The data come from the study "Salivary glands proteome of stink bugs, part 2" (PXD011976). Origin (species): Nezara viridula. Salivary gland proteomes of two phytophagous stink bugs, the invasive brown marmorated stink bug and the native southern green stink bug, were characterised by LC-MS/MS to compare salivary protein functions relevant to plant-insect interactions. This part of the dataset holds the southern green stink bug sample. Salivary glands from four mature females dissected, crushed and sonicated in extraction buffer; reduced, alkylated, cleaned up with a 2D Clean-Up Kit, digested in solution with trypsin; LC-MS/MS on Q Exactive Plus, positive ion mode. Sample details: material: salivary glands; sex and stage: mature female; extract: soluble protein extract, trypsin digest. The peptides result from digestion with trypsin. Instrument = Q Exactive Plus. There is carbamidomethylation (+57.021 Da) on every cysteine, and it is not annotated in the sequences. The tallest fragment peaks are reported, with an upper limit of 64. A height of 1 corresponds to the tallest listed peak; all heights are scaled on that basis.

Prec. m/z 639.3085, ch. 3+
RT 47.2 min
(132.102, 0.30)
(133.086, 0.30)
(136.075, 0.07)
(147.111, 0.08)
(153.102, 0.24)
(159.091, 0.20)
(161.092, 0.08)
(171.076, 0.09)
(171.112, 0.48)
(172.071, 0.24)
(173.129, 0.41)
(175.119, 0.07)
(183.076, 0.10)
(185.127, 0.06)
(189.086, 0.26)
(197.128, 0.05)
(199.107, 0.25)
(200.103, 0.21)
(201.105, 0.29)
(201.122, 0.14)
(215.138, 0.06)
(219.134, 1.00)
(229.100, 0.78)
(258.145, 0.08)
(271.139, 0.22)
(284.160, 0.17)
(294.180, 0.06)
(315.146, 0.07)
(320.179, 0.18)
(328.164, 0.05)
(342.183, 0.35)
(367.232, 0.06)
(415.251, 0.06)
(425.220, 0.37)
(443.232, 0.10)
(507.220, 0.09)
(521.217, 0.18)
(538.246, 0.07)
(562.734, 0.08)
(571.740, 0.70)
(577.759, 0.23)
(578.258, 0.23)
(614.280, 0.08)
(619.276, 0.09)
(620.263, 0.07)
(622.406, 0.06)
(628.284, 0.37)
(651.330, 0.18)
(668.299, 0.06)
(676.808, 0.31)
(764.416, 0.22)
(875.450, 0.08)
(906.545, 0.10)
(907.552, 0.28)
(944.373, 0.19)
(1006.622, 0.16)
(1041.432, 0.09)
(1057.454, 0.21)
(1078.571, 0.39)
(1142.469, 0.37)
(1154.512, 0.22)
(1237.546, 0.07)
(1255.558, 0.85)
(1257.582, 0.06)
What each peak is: {"y1": 132.102, "y2": 219.134, "y3": 320.179, "b2": 199.107, "b9++": 507.220, "b10": 1142.469, "b10++": 571.740, "b11": 1255.558, "b11++": 628.284, "b12++": 676.808, "y2-H2O": 201.122, "y4-H2O": 415.251, "b10-H2O++": 562.734, "b11-H2O": 1237.546, "b11-H2O++": 619.276, "b12-NH3++": 668.299, "a2": 171.112, "int(TS-CO)": 161.092, "int(TS-H2O)": 171.076, "int(TS)": 189.086, "int(LT-H2O)": 197.128, "int(PM-CO)": 201.105, "int(LT)": 215.138, "int(PM)": 229.100, "int(IPM)": 342.183, "int(PMLT)": 443.232, "imm Y": 136.075}
Match: TPPSEHSYNEIPMLTSI, confident, 99%
PTMs: none | Calculated mass: 1914.9033 Da | Intensity explained: 55% | Cleavages seen: 8 of 16 | Protein's organism: Nezara viridula | Neutral mass: 1914.904 Da